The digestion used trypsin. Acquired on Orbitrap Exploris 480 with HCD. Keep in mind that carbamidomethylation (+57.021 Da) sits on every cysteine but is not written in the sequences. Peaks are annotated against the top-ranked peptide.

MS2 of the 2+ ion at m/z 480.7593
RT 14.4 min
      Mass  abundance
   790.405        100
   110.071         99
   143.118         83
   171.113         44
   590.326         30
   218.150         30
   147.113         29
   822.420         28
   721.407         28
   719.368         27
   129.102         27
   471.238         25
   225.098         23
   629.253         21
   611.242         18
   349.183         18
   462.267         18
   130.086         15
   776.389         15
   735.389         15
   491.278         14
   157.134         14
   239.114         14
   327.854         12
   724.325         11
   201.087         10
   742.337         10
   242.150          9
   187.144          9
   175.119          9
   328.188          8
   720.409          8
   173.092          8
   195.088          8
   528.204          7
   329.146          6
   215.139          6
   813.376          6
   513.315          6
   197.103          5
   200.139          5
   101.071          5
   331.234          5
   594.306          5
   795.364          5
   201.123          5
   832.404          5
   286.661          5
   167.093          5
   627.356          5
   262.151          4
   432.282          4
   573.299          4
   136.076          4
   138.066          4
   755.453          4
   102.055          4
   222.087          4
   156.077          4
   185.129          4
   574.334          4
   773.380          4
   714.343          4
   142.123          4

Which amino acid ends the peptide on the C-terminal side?
Arginine (R).

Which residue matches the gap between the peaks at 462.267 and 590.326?
Observed difference: 128.059. Matching residue: glutamine (Q). Residue mass: 128.059.

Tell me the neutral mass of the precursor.
The calculation (m/z − 1.00728) × 2 returns 959.504 Da.

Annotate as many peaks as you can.
790.405 y7 | 143.118 a2 | 171.113 b2 | 590.326 y5 | 719.368 y6 | 349.183 y3 | 462.267 y4 | 242.150 b3 | 175.119 y1 | 329.146 internal AEQ | 101.071 immonium Q | 286.661 y5-H2O++ | 262.151 y2 | 573.299 y5-NH3 | 102.055 immonium E | 773.380 y7-NH3

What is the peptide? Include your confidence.
AVAEQLSSR
Estimated confidence: very strong

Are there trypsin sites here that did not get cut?
No missed sites.

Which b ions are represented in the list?
b2 and b3.

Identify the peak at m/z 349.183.
The ion y3 accounts for m/z 349.183: the last 3 residues (SSR), charge 1+.

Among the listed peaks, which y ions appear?
y1, y2, y3, y4, y5, y6 and y7.